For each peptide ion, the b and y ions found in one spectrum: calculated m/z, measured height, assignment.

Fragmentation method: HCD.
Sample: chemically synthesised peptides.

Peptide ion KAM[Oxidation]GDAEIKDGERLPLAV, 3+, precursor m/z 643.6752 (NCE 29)
<pre>
118.086:35% y1+
189.123:36% y2+
200.139:6% b2+
347.175:6% b3+
360.155:2% b7++
399.260:12% y4+
480.745:2% b9++
485.272:2% y9++
519.223:18% b5+
538.258:38% b10++
549.319:37% y10++
566.769:2% b11++
590.260:9% b6+
605.861:32% y11++
668.445:4% y6+
705.901:19% y13++
709.341:4% b13++
719.303:71% b7+
763.415:2% y14++
765.883:12% b14++
791.925:7% y15++
797.488:3% y7+
832.387:51% b8+
854.509:44% y8+
865.443:10% y16++
870.951:31% b16++
900.962:25% y17++
906.470:27% b17++
960.482:5% b9+
969.536:100% y9+
1097.631:17% y10+
</pre>

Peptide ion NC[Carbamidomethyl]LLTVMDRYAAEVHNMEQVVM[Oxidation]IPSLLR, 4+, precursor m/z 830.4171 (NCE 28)
<pre>
175.119:14% y1+
275.081:42% b2+
288.203:3% y2+
293.190:14% y5++
388.165:28% b3+
488.319:5% y4+
501.249:6% b4+
585.372:100% y5+
698.456:19% y6+
791.412:4% y20+++
792.370:6% b20+++
829.754:7% y21+++
845.491:35% y7+
873.434:12% y22+++
887.424:7% b15++
906.457:7% y23+++
940.140:9% y24+++
944.560:20% y8+
955.995:5% y16++
977.834:12% y25+++
991.514:4% y17++
1009.966:8% b17++
1015.529:19% y26+++
1074.487:13% b18++
1138.516:31% b19++
1188.051:25% b20++
1237.585:6% b21++
1311.103:6% b22++
1545.813:3% y13+
</pre>

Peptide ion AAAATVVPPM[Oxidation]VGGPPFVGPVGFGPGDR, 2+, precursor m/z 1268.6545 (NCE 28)
<pre>
143.081:1% b2+
175.119:2% y1+
214.119:3% b3+
285.156:2% b4+
386.203:4% b5+
444.220:2% y4+
485.272:24% b6+
501.242:5% y5+
584.340:16% b7+
705.331:5% y7+
901.453:2% y9+
928.462:3% y19++
958.474:11% y10+
976.988:100% y20++
1024.550:2% b11+
1026.522:10% y21++
1057.542:2% y11+
1081.571:2% b12+
1398.716:6% y14+
1455.738:2% y15+
1512.759:7% y16+
1855.916:2% y19+
1888.999:8% b21+
1952.969:22% y20+
</pre>

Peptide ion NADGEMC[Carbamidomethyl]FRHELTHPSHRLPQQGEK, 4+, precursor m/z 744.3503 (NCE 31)
<pre>
147.113:8% y1+
186.087:36% b2+
276.155:2% y2+
301.114:7% b3+
333.177:5% y3+
461.235:2% y4+
471.916:2% y12+++
638.841:33% y11++
684.028:6% y17+++
686.347:6% y6+
707.371:5% y12++
733.051:4% y18+++
757.895:5% y13++
786.394:11% y19+++
799.431:3% y7+
814.437:9% y14++
830.074:25% y20+++
873.089:8% y21+++
878.958:3% y15++
892.096:57% y22+++
930.438:100% y23+++
947.488:3% y16++
954.117:17% y24+++
1276.676:10% y11+
</pre>

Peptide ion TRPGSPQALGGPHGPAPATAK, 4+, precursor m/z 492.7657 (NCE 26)
<pre>
147.113:5% y1+
218.150:3% y2+
250.135:4% b5++
258.156:13% b2+
298.661:10% b6++
319.198:2% y3+
354.189:3% y12+++
362.690:21% b7++
391.884:6% y13+++
398.209:25% b8++
412.230:3% b4+
425.233:2% y9++
454.751:7% b9++
473.759:2% y10++
483.262:2% b10++
487.287:6% y5+
490.600:34% y16+++
499.262:69% b5+
502.270:8% y11++
530.780:80% y12++
570.969:5% y19+++
587.322:57% y13++
596.315:1% b6+
622.841:100% y14++
655.377:7% y7+
686.870:9% y15++
712.399:9% y8+
724.374:11% b7+
735.397:3% y16++
778.913:1% y17++
795.411:16% b8+
807.423:1% y18++
849.458:2% y9+
1060.553:2% y12+
</pre>

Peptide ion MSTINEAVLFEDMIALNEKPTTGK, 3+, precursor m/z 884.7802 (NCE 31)
<pre>
147.113:9% y1+
204.134:13% y2+
219.080:14% b2+
305.182:13% y3+
320.127:21% b3+
406.230:7% y4+
437.735:3% y8++
503.282:100% y5+
529.796:7% y10++
547.254:4% b5+
586.338:4% y11++
631.377:26% y6+
709.371:8% y13++
760.420:14% y7+
773.893:8% y14++
846.403:4% b8+
847.427:21% y15++
874.463:50% y8+
903.969:26% y16++
953.503:15% y17++
959.487:4% b9+
987.547:31% y9+
989.022:13% y18++
1053.543:8% y19++
1058.584:74% y10+
1110.564:13% y20++
1171.668:27% y11+
1217.630:4% y22++
1302.709:12% y12+
1417.736:19% y13+
1546.778:20% y14+
1693.847:15% y15+
1806.931:11% y16+
</pre>